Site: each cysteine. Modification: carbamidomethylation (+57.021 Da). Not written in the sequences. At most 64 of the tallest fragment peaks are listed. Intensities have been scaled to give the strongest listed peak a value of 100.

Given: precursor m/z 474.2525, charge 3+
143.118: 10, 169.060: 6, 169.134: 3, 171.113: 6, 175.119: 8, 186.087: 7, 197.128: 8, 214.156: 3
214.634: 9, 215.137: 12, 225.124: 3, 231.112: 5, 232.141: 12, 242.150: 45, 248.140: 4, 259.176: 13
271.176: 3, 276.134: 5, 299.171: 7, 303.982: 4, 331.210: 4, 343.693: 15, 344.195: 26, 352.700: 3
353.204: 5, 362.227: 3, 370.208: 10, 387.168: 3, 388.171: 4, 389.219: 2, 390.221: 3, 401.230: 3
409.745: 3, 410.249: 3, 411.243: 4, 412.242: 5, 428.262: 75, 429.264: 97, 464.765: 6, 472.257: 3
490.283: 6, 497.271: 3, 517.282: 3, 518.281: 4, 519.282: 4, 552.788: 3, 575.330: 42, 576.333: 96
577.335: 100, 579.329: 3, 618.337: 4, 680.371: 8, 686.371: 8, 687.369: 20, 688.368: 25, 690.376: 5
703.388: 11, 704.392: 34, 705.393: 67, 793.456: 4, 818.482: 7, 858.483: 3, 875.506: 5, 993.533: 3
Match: GQLEAELTEFRK
Match probability: 90%
Close rivals: -
Modifications: none
Theoretical neutral mass: 1419.7358 Da
Error: -0.1 ppm
Share of listed intensity explained: 6%
Bond coverage: 6 of 11
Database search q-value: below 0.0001
Protein match: Nesprin-3 (SYNE3, A0AAA9SDZ4)
Protein positions: 448-459
Residues the ladder does not order: G1-Q2, A5-E6, E9-K12
Fragment matches:
169.060 → b2-17
186.087 → b2
271.176 → a3
299.171 → b3
497.271 → y8^2
552.788 → y9-18^2
579.329 → y4
618.337 → y10^2
680.371 → y5
793.456 → y6
993.533 → y8

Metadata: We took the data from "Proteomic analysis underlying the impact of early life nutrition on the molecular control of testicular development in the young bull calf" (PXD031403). Sample origin: Bos taurus. Experimental condition: material: testes parenchyma. Proteins were cut into peptides with trypsin. Which instrument and fragmentation? Q Exactive and HCD.